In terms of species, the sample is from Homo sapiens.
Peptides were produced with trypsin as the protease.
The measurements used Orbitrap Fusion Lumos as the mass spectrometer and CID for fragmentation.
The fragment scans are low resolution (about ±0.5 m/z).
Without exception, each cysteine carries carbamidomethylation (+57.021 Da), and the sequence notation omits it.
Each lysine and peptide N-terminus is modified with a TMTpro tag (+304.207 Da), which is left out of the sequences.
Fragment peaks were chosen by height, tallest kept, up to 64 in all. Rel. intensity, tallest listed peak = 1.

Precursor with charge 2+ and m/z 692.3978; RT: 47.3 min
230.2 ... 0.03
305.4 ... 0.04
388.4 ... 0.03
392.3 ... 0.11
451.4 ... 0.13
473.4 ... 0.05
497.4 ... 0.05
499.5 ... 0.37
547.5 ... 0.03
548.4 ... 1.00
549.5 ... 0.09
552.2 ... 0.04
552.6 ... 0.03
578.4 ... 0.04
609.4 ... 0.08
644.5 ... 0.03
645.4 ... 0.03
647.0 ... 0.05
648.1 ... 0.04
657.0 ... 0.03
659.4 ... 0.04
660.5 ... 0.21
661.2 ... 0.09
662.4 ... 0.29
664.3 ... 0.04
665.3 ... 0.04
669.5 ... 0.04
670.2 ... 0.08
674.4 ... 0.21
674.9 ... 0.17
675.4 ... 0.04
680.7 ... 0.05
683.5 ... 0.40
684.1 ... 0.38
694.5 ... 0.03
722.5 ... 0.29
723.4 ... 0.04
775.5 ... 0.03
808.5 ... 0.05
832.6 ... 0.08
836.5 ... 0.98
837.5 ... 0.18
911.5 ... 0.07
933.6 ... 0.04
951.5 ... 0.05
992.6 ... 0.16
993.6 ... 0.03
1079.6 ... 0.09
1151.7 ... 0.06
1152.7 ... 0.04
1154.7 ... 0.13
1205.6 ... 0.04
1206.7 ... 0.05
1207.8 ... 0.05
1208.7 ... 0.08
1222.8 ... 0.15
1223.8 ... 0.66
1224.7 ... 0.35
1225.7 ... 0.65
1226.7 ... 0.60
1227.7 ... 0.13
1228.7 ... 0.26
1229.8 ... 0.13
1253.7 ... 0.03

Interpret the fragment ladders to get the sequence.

The neutral mass of the precursor (m/z 692.3978, 2+) is 1382.781 Da.

In the y series, reading runs from the C-terminus and begins at water plus a proton (19.018):
y1 451.4: +432.4 = K(+304.21)
y2 548.4: +97.0 = P
y3 662.4: +114.0 = N
y4 775.5: +113.1 = L/I
y5 832.6: +57.1 = G
y6 992.6: +160.0 = C(+57.02)
End of the y ladder to MH+: 391.2 = S with the terminal +304.21

Take a proton (1.007) as the start and read the b series from the N-terminus:
b1 392.3: +391.3 = S with the terminal +304.21
b2 552.2: +159.9 = C(+57.02)
b3 609.4: +57.2 = G
b4 722.5: +113.1 = L/I
b5 836.5: +114.0 = N
b6 933.6: +97.1 = P
Going from the last b ion to the whole peptide (MH+ minus water): 432.2 = K(+304.21)

The matching peptide is SCGLNPK; 1382.784 Da is its calculated mass. The mass differences alone cannot distinguish L from I.

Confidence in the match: 0.99
Annotation: y2+ at 548.4, b5+ at 836.5, precursor-H2O++ at 683.5, b4+ at 722.5, y3+ at 662.4, b5+ 13C at 837.5, y6+ at 992.6, y1+ at 451.4, b1+ at 392.3, y2+ 13C at 549.5, y5+ at 832.6, b3+ at 609.4, a5+ at 808.5, b2+ at 552.2, b4+ 13C at 723.4, b6+ at 933.6, a4+ at 694.5, y3-H2O+ at 644.5, y6+ 13C at 993.6, y4+ at 775.5, y4++ at 388.4